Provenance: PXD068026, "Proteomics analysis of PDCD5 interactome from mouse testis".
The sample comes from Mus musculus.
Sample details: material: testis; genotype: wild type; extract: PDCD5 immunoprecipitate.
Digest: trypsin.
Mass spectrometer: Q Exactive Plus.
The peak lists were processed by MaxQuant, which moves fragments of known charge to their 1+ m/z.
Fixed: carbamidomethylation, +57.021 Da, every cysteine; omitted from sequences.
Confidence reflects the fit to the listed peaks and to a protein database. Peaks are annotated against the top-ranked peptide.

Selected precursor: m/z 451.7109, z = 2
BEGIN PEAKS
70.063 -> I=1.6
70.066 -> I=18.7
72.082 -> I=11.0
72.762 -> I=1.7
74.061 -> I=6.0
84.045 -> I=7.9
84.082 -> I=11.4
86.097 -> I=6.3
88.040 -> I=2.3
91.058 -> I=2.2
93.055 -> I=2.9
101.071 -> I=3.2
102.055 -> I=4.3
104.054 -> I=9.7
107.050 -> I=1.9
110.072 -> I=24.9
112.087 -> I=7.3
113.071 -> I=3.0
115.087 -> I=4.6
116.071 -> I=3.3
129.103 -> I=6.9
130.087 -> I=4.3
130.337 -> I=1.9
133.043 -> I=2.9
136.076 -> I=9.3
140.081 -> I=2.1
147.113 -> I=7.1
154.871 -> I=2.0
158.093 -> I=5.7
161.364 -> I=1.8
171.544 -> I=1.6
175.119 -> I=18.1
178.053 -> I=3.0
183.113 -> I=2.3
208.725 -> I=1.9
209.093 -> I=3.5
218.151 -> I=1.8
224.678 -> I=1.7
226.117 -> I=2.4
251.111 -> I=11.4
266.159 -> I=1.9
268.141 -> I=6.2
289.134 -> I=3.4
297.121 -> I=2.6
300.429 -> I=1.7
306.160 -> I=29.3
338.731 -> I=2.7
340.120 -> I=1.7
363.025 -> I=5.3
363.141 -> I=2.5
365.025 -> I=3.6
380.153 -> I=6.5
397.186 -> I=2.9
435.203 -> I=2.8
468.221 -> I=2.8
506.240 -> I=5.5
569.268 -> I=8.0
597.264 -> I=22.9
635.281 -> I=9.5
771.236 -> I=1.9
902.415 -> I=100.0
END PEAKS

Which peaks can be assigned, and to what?
y1 +R 175.12; y2 +M 306.16; y3 +E 435.20; y4 +A 506.24; y5 +E 635.28; b2 +[Gln->pyro-Glu]-QR 268.14; b3 +E 397.19; b4 +A 468.22; b5 +E 597.26; y1-NH3 158.09; y2-NH3 289.13; b2-NH3 251.11; b3-NH3 380.15; a1 84.05; a5 569.27; precursor 902.42; imm(Q) 101.07; imm(E) 102.06; imm(M) 104.05; imm(R-NH3) 112.09

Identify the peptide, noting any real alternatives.
[Gln->pyro-Glu]-QREAEMR (0.99)